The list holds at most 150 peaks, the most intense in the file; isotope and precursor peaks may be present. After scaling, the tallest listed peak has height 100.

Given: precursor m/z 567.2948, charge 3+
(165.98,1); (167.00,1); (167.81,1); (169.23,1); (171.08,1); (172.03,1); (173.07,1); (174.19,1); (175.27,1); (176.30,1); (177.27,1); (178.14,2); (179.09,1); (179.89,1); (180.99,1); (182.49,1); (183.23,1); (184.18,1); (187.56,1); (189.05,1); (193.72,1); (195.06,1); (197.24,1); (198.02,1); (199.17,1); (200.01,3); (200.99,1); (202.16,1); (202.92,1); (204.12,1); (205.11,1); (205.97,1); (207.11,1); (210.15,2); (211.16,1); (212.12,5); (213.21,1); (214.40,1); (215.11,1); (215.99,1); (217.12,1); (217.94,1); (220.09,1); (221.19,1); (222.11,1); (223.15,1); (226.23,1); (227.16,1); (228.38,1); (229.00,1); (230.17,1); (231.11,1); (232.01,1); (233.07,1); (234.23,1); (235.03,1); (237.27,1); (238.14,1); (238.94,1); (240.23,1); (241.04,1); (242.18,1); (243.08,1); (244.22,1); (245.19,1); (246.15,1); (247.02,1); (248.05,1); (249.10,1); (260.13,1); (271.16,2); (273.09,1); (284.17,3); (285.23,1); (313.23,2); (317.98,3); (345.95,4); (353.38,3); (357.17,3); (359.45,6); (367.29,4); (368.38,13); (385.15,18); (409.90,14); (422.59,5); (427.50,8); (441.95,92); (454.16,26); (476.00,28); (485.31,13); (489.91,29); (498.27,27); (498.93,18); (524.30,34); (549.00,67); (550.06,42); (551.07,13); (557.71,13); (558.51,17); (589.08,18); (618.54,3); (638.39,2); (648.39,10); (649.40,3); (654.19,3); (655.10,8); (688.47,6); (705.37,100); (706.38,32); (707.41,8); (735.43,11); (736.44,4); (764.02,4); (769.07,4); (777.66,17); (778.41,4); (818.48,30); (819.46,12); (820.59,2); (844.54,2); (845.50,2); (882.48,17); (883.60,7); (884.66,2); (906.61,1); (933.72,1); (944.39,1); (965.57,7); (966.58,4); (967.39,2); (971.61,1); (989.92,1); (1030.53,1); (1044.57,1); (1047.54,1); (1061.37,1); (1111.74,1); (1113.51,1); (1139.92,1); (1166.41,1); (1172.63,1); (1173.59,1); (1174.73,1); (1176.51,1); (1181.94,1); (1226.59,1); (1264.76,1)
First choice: (cam)-RVPNPNFLGNC(cam)NIK (prob. 70%)
Observed mass: 1698.863 Da
Fragment annotation: {"313.23": "b2", "353.38": "y6 2+", "357.17": "y3-NH3", "368.38": "b6 2+", "409.90": "y7 2+", "441.95": "b7 2+", "498.27": "b8 2+", "524.30": "b4", "589.08": "y10 2+", "648.39": "y5", "649.40": "y5 isotope", "705.37": "y6", "706.38": "y6 isotope", "735.43": "b6", "736.44": "b6 isotope", "777.66": "b13 2+", "818.48": "y7", "819.46": "y7 isotope", "882.48": "b7", "883.60": "b7 isotope", "965.57": "y8", "966.58": "y8 isotope"}

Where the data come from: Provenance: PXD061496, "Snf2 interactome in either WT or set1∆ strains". Sample: Saccharomyces cerevisiae. Experimental condition: material: Snf2-GFP affinity purification; extract: GFP nanobody pull-down, in-gel trypsin digest. Protein cleavage by trypsin. Instrument of acquisition: Orbitrap Fusion. Low-resolution MS/MS; allow 0.5 m/z on fragment masses.